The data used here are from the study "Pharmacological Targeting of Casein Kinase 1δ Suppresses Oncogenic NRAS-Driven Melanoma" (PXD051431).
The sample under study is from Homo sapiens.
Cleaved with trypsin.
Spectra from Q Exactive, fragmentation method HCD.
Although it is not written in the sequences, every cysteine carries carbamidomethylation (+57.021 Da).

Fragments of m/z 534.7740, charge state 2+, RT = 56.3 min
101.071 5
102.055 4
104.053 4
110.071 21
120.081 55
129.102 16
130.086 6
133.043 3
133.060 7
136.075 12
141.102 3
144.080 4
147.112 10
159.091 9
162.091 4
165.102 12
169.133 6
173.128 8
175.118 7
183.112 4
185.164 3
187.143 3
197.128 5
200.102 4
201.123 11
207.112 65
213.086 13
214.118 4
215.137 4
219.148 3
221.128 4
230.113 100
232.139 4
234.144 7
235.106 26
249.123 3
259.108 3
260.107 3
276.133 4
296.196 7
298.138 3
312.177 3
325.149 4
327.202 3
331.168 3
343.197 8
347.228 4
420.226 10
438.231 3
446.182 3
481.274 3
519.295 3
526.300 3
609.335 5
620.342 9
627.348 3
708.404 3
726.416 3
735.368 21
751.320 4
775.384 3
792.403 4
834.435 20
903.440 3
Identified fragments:
- y1 +K, 147.112
- y3 +CL, 420.226
- y4 +V, 519.295
- y5 +T, 620.342
- y6 +D, 735.368
- y7 +V, 834.435
- b2 +SF, 235.106
- y1-H2O, 129.102
- y1-NH3, 130.086
- a2, 207.112
- Imm-F, 120.081
- Imm-C(cam), 133.043
Ranked matches:
- SFVDTVCLK (99%)
Precursor mass error: +1.2 ppm; Matched intensity: 40%; Bond coverage: 6 of 8; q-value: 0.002; Organism: Homo sapiens; Measured neutral mass: 1067.533 Da; Termini: one end was not made by the enzyme; Order taken from the database: S1-F2, C7-L8